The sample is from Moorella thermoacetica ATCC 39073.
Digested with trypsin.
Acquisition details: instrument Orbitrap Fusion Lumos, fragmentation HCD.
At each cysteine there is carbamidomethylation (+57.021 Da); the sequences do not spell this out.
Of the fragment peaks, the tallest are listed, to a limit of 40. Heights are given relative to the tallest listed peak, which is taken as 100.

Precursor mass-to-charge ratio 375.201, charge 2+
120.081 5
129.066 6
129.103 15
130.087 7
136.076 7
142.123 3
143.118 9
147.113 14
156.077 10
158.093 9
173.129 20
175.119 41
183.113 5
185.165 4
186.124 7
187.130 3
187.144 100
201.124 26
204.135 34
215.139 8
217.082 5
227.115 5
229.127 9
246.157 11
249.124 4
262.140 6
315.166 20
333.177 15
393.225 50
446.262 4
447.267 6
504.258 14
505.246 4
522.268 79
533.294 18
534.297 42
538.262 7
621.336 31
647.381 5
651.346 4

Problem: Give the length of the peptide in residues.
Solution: 7 residues.

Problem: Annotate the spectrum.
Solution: 175.119 -> y1, 246.157 -> y2, 393.225 -> y3, 522.268 -> y4, 621.336 -> y5, 129.066 -> b2, 158.093 -> y1-17, 229.127 -> y2-17, 504.258 -> y4-18, 505.246 -> y4-17, 120.081 -> immonium F

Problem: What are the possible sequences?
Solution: GAVEFAR [secure]